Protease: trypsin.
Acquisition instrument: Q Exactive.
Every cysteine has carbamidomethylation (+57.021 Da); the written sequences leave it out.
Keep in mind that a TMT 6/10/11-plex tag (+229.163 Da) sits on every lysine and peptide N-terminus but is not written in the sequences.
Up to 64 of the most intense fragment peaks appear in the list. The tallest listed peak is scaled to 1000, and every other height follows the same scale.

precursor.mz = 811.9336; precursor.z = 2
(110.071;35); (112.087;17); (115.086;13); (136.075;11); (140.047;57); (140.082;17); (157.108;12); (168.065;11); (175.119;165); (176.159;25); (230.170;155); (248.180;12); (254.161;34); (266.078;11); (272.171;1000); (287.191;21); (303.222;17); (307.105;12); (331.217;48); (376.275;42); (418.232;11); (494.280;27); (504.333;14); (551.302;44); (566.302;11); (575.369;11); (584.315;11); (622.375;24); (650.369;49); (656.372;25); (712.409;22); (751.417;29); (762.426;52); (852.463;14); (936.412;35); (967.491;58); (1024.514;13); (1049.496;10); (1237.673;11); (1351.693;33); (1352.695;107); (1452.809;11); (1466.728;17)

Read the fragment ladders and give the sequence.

Precursor m/z 811.9336, charge 2+, neutral mass 1621.853 Da.

y ladder as read from the C-terminus, with water plus a proton (19.018) as the base:
y1 175.119: +156.101 = R
y2 272.171: +97.052 = P
y? 656.372: +384.201 = a gap that this step does not resolve
Step from the last y ion to MH+: 966.49 = a gap that this step does not resolve

b series from the N-terminal end, starting value H+ (1.007):
b1 331.217: +330.210 = T with the terminal +229.16
b2 494.280: +163.063 = Y
b3 551.302: +57.022 = G
b4 650.369: +99.067 = V
b5 751.417: +101.048 = T
b6 852.463: +101.046 = T
b7 967.491: +115.028 = perhaps D
b8 1024.514: +57.023 = G
b? 1351.693: +327.179 = a gap that this step does not resolve
Mass difference, last b ion to MH+ minus H2O: 253.16 = a gap that may be P + R (this step gives no order)

Sequence with mass gaps: TYGVTT<115.028>G<327.179>PR.

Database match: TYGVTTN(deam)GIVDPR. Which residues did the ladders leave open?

N(deam) weighs 115.027, for the gap of 115.028.
IVD weighs 327.179, for the gap of 327.179.
The peptide's calculated mass is 1621.851 Da.

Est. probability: 0.99
Ions assigned: [(112.09, "R-NH3 immonium"), (136.08, "Y immonium"), (157.11, "y1-H2O"), (175.12, "y1"), (230.17, "intact tag"), (254.16, "y2-H2O"), (272.17, "y2"), (303.22, "a1"), (331.22, "b1"), (494.28, "b2"), (551.30, "b3"), (622.38, "a4"), (650.37, "b4"), (656.37, "y6"), (751.42, "b5"), (852.46, "b6"), (967.49, "b7"), (1024.51, "b8"), (1351.69, "b11")]